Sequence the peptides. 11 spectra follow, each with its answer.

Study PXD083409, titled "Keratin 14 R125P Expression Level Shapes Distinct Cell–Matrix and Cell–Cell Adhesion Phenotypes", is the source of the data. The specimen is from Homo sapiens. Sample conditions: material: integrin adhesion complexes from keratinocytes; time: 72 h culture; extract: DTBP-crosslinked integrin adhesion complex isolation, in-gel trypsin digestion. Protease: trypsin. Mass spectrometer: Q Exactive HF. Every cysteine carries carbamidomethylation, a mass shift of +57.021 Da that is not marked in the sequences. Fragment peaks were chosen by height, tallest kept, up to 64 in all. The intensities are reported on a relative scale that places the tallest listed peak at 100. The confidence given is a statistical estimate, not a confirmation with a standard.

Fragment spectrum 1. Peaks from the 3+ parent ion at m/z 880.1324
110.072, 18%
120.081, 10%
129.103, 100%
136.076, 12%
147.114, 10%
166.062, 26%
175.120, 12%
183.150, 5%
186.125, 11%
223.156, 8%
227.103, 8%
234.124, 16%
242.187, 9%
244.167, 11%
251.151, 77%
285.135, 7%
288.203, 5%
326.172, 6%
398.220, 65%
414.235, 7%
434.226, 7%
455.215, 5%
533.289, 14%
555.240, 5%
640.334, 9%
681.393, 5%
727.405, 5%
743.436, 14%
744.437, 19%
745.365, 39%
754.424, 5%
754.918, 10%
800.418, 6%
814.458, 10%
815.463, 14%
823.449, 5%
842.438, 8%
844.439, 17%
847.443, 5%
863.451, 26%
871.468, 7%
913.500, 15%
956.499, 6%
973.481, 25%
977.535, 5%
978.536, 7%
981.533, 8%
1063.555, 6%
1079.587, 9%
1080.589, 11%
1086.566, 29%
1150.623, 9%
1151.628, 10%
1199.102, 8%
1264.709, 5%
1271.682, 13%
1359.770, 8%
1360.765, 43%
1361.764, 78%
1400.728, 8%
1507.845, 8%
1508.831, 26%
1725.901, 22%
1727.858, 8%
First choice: IKGDVDVSVPEVEGKLEVPDMNIR (firm)
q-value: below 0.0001
Protein match: Neuroblast differentiation-associated protein AHNAK (AHNAK, Q09666)
Protein's organism: Homo sapiens
Precursor neutral mass: 2637.375 Da
Stretches of unproven order: G3-D4, D6-V7, S8-V9, P10-V12, G14-K15, P19-D20, M21-N22
Fragment matches: y1 at 175.120, b2 at 242.187, y2 at 288.203, int(VPE) at 326.172, b4 at 414.235, int(PEVE) at 455.215, y4 at 533.289, int(PEVEGK) at 640.334, b7 at 727.405, y6 at 745.365, y23^3+ at 842.438, y7 at 844.439, y15^2+ at 863.451, b9 at 913.500, y17^2+ at 956.499, y8 at 973.481, y19^2+ at 1063.555, y9 at 1086.566, y22^2+ at 1199.102, y11 at 1271.682, y12 at 1400.728, y15 at 1725.901

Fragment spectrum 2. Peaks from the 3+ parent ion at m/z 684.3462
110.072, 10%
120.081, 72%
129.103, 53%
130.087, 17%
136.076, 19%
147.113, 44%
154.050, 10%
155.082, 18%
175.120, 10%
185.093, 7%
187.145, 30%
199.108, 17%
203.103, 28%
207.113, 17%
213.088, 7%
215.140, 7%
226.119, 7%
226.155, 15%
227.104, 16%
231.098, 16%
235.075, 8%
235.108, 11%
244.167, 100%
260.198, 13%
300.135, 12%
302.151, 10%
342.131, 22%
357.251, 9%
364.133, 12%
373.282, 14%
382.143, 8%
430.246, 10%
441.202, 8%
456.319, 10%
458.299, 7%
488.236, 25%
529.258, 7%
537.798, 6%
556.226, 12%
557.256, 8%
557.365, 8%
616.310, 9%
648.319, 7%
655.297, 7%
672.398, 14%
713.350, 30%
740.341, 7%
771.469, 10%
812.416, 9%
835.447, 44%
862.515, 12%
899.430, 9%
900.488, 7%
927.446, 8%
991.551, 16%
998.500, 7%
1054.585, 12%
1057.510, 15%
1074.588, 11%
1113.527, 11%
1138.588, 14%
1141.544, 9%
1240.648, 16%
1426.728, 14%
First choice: FSM[Oxidation]PGFKGEGPEVDVTLPK (firm)
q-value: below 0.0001
Protein match: Neuroblast differentiation-associated protein AHNAK (AHNAK, Q09666)
Protein's organism: Homo sapiens
Precursor neutral mass: 2050.017 Da
Stretches of unproven order: F1-S2, P4-K7, G8-E9, G10-E12
Fragment matches: Imm-F at 120.081, y1-18 at 129.103, y1-17 at 130.087, y1 at 147.113, a2 at 207.113, y2-18 at 226.155, b2 at 235.108, y2 at 244.167, int(PGF) at 302.151, y3 at 357.251, b3-18 at 364.133, b3 at 382.143, int(PGFK) at 430.246, int(PEVD) at 441.202, y4 at 458.299, y5 at 557.365, int(PGFKGE) at 616.310, y6 at 672.398, y7 at 771.469, y16^2+ at 835.447, y10 at 1054.585, y12 at 1240.648

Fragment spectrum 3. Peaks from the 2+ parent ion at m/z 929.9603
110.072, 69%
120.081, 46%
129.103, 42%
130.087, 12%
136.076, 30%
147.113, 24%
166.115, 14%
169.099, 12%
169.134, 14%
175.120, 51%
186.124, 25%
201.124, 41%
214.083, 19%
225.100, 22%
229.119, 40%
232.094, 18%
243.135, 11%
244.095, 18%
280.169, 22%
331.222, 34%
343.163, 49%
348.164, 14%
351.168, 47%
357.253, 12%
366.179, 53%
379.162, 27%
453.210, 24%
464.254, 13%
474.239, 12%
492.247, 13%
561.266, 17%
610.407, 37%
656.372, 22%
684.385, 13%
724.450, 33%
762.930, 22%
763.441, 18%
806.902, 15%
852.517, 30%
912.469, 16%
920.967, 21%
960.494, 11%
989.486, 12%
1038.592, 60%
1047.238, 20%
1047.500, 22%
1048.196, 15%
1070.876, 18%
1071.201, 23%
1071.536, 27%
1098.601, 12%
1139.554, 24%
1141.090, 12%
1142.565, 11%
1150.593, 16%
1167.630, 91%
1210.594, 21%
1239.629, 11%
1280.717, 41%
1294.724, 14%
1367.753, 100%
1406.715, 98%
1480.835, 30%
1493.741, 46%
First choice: DLHSPVAGYWLTASGER (good)
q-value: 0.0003
Protein match: Isoform 3 of Dystonin (DST, Q03001-3)
Protein's organism: Homo sapiens
Precursor neutral mass: 1857.906 Da
Stretches of unproven order: D1-L2, P5-V6, G8-L11, T12-E16
Fragment matches: Imm-H at 110.072, Imm-Y at 136.076, y1 at 175.120, a2 at 201.124, b2 at 229.119, b3-18 at 348.164, b3 at 366.179, b4 at 453.210, y15-18^2+ at 806.902, p-18^2+ at 920.967, y10 at 1139.554, y11 at 1210.594, b11 at 1239.629, y13 at 1406.715, y14 at 1493.741

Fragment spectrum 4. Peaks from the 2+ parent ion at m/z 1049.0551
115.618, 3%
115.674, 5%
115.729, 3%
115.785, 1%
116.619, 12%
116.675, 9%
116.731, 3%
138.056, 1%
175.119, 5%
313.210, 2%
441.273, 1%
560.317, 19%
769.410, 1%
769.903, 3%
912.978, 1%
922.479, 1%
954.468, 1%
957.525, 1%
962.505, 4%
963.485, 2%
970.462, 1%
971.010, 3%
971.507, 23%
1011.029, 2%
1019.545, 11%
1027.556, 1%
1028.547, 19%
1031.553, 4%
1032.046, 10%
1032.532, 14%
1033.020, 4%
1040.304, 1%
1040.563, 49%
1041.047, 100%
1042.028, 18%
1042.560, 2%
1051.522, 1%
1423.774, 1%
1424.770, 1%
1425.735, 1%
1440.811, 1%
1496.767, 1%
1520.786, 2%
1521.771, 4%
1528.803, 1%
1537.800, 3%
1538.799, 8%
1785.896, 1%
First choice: RRQEQIQAMPLADSQAVR (good)
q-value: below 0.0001
Protein match: Plectin (PLEC, Q15149)
Protein's organism: Homo sapiens
Precursor neutral mass: 2096.096 Da
Stretches of unproven order: E4-D13, S14-V17
Fragment matches: y1 at 175.119, b2 at 313.210, b3 at 441.273, y5 at 560.317, b13^2+ at 769.410, b7-17 at 922.479, y17-17^2+ at 962.505, y17^2+ at 971.010, p-17^2+ at 1040.563, b13-17 at 1520.786, b13 at 1537.800

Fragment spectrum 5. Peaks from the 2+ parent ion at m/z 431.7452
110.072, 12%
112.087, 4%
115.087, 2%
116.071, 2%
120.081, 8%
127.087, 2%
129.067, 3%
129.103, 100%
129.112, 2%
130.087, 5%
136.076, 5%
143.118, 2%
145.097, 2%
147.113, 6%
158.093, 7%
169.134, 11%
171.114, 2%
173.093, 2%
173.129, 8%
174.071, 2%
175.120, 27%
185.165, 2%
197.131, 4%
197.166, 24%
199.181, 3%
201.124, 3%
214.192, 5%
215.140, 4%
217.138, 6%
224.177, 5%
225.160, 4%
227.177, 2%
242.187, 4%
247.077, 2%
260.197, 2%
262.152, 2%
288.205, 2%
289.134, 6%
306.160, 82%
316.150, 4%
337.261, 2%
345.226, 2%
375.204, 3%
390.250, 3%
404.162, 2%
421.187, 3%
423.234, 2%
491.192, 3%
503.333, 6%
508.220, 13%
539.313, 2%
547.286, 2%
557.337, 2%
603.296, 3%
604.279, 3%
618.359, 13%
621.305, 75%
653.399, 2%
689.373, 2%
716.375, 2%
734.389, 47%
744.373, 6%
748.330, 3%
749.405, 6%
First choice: LMDIKSR (good)
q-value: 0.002
Protein match: Keratin, type I cytoskeletal 19 (KRT19, P08727)
Protein's organism: Homo sapiens
Precursor neutral mass: 861.476 Da
Stretches of unproven order: none
Fragment matches: Imm-R-17 at 112.087, y1-17 at 158.093, y1 at 175.120, a2 at 217.138, y2 at 262.152, y6^2+ at 375.204, y3 at 390.250, p-17^2+ at 423.234, y4 at 503.333, y5 at 618.359, y6 at 749.405

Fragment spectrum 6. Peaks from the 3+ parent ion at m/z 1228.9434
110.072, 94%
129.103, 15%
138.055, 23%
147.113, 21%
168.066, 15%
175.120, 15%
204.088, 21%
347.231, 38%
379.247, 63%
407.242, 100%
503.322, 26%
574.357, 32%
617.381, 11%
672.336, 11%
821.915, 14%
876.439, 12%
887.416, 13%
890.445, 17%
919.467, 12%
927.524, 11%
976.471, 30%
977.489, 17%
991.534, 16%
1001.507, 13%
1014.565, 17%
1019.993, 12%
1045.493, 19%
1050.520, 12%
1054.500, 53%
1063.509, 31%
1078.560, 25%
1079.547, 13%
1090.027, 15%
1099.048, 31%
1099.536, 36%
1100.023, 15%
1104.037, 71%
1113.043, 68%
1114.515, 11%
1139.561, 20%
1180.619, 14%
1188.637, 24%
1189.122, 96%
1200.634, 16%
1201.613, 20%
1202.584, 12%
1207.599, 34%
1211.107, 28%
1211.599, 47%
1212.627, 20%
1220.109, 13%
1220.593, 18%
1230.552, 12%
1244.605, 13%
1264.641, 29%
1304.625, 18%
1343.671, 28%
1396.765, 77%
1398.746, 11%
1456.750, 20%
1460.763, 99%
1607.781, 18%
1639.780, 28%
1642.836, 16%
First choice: LGVHPLSCHGWVLGEHGDSSVPVWSGM[Oxidation]NVAGVSLK (firm)
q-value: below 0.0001
Protein match: L-lactate dehydrogenase A chain (LDHA, P00338)
Protein's organism: Homo sapiens
Precursor neutral mass: 3683.808 Da
Stretches of unproven order: L1-H4, P5-L6, S7-H9, G10-W11, G14-E15, G17-D18, P22-V23, G26-V29, G31-V32, S33-L34
Fragment matches: Imm-H at 110.072, y1-18 at 129.103, y1 at 147.113, y3 at 347.231, a4 at 379.247, b4 at 407.242, y5 at 503.322, y6 at 574.357, b6 at 617.381, b12^2+ at 672.336, b15^2+ at 821.915, b16^2+ at 890.445, y10-64 at 927.524, b18^2+ at 976.471, y10 at 991.534, b9 at 1001.507, y11-64 at 1014.565, b19^2+ at 1019.993, b20-18^2+ at 1054.500, b20^2+ at 1063.509, y11 at 1078.560, b21-18^2+ at 1104.037, b21^2+ at 1113.043, b23^2+ at 1211.107, b23^2+ isotope at 1211.599, b11 at 1244.605, y12 at 1264.641, b12 at 1343.671, y14-64 at 1396.765, b13 at 1456.750, y14 at 1460.763, y31^2+ at 1639.780, b15 at 1642.836

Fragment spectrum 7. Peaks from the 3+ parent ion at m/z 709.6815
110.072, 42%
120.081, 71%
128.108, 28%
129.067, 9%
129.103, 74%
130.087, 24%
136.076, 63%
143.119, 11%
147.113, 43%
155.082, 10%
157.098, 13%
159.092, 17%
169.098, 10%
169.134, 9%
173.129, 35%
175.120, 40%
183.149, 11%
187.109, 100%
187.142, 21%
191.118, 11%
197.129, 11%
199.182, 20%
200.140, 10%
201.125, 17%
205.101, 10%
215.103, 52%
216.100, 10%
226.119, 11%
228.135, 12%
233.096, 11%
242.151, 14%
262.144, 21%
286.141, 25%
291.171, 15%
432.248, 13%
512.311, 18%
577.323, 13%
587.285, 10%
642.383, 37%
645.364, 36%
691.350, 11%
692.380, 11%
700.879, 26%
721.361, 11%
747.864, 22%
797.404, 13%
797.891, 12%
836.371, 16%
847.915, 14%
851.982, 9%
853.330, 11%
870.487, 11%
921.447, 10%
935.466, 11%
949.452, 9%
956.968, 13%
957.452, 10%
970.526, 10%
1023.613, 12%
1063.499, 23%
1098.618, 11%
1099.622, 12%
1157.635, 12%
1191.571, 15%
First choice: DVAFTVGEGEDHDIPIGIDK (firm)
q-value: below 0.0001
Protein match: Peptidyl-prolyl cis-trans isomerase FKBP5 (FKBP5, Q13451)
Protein's organism: Homo sapiens
Precursor neutral mass: 2126.023 Da
Stretches of unproven order: D1-V2, G7-H12, D13-I14, P15-I16, G17-I18
Fragment matches: Imm-H at 110.072, Imm-F at 120.081, y1-18 at 129.103, y1-17 at 130.087, y1 at 147.113, a2 at 187.109, b2 at 215.103, y2 at 262.144, b3 at 286.141, y4 at 432.248, y6 at 642.383, y14^2+ at 747.864, y15^2+ at 797.404, y16^2+ at 847.915, y8 at 870.487, y17^2+ at 921.447, y18^2+ at 956.968

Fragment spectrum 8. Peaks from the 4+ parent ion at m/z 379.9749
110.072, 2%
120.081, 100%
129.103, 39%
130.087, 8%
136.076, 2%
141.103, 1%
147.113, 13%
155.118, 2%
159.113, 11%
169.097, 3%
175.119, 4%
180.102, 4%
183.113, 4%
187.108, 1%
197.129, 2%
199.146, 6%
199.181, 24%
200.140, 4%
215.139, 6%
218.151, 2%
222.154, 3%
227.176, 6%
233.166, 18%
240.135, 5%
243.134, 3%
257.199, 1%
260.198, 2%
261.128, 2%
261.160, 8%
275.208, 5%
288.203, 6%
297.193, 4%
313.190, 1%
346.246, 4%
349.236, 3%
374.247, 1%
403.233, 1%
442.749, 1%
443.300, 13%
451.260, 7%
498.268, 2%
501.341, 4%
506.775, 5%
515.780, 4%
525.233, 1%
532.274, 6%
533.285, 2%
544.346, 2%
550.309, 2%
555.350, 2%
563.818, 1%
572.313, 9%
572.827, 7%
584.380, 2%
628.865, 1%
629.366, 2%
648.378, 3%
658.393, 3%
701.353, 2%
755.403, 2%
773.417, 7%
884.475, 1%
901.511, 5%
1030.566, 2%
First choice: FLILEKDNTPAKK (firm)
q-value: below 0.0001
Protein match: Collagen alpha-1(XVII) chain (COL17A1, Q9UMD9)
Protein's organism: Homo sapiens
Precursor neutral mass: 1515.870 Da
Stretches of unproven order: F1-L2
Fragment matches: Imm-F at 120.081, y1-18 at 129.103, y1-17 at 130.087, int(PA-28) at 141.103, y1 at 147.113, int(PA) at 169.097, int(LI-28) at 199.181, int(AK) at 200.140, int(LE-28) at 215.139, y4^2+ at 222.154, int(LI) at 227.176, a2 at 233.166, int(LE) at 243.134, y2-18 at 257.199, b2 at 261.160, y2 at 275.208, int(PAK) at 297.193, y3 at 346.246, b3 at 374.247, y8-17^2+ at 442.749, y4 at 443.300, y8^2+ at 451.260, y9-18^2+ at 506.775, y9^2+ at 515.780, y5 at 544.346, y11^2+ at 628.865, y11^2+ isotope at 629.366, y6 at 658.393, y7-18 at 755.403, y7 at 773.417, y8 at 901.511

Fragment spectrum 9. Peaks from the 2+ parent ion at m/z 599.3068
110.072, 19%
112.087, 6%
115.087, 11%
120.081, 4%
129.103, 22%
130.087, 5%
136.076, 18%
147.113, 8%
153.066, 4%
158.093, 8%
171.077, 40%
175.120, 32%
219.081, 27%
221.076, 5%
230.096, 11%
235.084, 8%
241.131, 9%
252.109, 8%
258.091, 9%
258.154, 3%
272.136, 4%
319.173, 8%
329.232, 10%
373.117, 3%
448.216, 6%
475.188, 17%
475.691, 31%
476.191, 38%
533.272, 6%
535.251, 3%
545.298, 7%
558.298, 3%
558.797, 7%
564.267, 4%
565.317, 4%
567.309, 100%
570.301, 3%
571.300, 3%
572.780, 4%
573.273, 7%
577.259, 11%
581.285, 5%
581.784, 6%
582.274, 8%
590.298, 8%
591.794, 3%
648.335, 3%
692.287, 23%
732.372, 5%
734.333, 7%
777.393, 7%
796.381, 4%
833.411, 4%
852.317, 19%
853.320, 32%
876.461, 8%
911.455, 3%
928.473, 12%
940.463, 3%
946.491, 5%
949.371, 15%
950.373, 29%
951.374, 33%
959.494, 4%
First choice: TRVM[Oxidation]EYINR (good)
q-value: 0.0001
Protein match: Clathrin heavy chain 1 (CLTC, Q00610)
Protein's organism: Homo sapiens
Precursor neutral mass: 1196.599 Da
Stretches of unproven order: T1-R2, V3-E5, I7-N8
Fragment matches: Imm-R-17 at 112.087, Imm-Y at 136.076, y1-17 at 158.093, y1 at 175.120, b2-17 at 241.131, b2 at 258.154, y2-17 at 272.136, a3 at 329.232, y4 at 565.317, p-64^2+ at 567.309, p-18^2+ at 590.298, b6-64 at 732.372, y6-64 at 777.393, b6 at 796.381, y7-64 at 876.461, y7 at 940.463

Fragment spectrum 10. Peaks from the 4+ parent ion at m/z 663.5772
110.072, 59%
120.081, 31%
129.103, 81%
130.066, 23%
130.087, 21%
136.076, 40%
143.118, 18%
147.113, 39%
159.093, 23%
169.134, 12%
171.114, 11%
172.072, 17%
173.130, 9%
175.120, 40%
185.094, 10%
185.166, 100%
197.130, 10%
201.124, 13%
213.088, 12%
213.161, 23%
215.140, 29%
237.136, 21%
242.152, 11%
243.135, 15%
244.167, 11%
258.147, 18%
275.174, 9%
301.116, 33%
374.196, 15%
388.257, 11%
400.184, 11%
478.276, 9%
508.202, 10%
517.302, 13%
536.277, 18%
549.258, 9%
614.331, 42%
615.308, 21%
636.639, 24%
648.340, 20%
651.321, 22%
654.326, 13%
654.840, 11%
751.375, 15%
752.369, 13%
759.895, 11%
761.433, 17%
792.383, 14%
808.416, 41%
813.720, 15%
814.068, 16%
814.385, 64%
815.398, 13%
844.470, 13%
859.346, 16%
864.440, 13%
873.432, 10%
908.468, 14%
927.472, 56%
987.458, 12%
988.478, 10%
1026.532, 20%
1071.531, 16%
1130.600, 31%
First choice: VIETNRENDKQETWM[Oxidation]LMELQK (good)
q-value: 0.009
Protein match: Desmoplakin (DSP, P15924)
Protein's organism: Homo sapiens
Precursor neutral mass: 2650.280 Da
Stretches of unproven order: V1-I2, E3-D9, K10-W14
Fragment matches: y1-18 at 129.103, y1-17 at 130.087, y1 at 147.113, Imm-W at 159.093, a2 at 185.166, b2 at 213.161, y2-17 at 258.147, y2 at 275.174, y3 at 388.257, y4 at 517.302, y5 at 648.340, y6 at 761.433, y19^3+ at 813.720, y7-64 at 844.470, y7 at 908.468, b9 at 1071.531

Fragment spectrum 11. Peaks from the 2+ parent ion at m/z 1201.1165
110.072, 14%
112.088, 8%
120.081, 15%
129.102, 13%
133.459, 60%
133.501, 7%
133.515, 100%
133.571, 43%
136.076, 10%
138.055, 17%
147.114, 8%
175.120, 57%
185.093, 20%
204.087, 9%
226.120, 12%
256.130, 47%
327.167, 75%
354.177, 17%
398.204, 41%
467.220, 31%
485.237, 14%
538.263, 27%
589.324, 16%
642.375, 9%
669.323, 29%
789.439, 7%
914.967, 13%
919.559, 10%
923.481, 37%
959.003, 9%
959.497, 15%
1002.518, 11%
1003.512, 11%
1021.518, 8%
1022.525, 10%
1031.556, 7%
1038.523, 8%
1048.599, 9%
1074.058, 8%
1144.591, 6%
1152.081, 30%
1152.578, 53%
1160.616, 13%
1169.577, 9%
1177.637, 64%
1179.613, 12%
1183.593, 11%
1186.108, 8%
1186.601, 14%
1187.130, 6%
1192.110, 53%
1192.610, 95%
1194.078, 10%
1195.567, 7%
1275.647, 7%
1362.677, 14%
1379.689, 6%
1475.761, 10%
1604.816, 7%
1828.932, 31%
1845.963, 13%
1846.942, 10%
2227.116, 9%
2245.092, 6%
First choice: [Acetyl]-AAAAASAPQQLSDEELFSQLRR (firm)
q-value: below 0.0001
Protein match: Inner nuclear membrane protein Man1 (LEMD3, Q9Y2U8)
Protein's organism: Homo sapiens
Precursor neutral mass: 2400.218 Da
Stretches of unproven order: P8-L11, S12-D13, L16-R21
Fragment matches: Imm-R-17 at 112.088, Imm-F at 120.081, y1 at 175.120, b2 at 185.093, int(PQ) at 226.120, b3 at 256.130, b4 at 327.167, int(PQQ) at 354.177, b5 at 398.204, b6-18 at 467.220, b6 at 485.237, b7-18 at 538.263, y5-17 at 642.375, int(PQQLSD) at 669.323, y6-17 at 789.439, y15-17^2+ at 914.967, y7 at 919.559, y15^2+ at 923.481, y16^2+ at 959.003, y16^2+ isotope at 959.497, y17^2+ at 1002.518, b11 at 1022.525, y8-17 at 1031.556, y8 at 1048.599, y21^2+ at 1144.591, y9-17 at 1160.616, y9 at 1177.637, p-18^2+ at 1192.110, p-17^2+ at 1192.610, y10-17 at 1275.647, y11-17 at 1362.677, y11 at 1379.689, y12-17 at 1475.761, y15-17 at 1828.932, y15 at 1845.963, b21 at 2227.116